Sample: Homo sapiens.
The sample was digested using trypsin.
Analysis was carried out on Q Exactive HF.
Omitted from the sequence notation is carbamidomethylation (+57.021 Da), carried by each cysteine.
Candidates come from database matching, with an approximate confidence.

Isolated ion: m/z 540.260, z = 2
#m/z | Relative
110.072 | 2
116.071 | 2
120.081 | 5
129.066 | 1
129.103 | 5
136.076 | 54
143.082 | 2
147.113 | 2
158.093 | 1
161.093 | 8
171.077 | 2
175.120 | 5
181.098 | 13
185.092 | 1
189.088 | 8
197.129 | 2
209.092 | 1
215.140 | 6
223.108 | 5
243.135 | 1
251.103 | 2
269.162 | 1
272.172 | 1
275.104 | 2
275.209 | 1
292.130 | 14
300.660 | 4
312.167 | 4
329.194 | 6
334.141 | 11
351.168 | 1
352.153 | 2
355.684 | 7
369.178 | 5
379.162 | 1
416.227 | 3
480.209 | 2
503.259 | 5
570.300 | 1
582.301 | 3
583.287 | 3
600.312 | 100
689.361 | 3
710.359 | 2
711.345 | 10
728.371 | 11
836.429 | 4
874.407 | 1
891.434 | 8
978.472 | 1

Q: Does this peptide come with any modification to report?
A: None.

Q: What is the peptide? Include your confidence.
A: TSYQPSSPGR
P(correct): 0.99

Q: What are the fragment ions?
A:
136.076: Y immonium
158.093: y1-NH3
161.093: a2
171.077: b2-H2O
175.120: y1
185.092: PS internal
189.088: b2
223.108: SY-CO internal
251.103: SY internal
292.130: YQ internal
300.660: y6(2+)
312.167: y3-NH3
329.194: y3
334.141: b3-H2O
352.153: b3
355.684: y7-H2O(2+)
369.178: PSSP internal
379.162: SYQ internal
416.227: y4
480.209: b4
503.259: y5
582.301: y6-H2O
583.287: y6-NH3
600.312: y6
710.359: y7-H2O
711.345: y7-NH3
728.371: y7
874.407: y8-NH3
891.434: y8
978.472: y9

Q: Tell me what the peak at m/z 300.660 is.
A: Assignment for m/z 300.660: y6(2+), i.e. the last 6 residues (PSSPGR), charge 2+.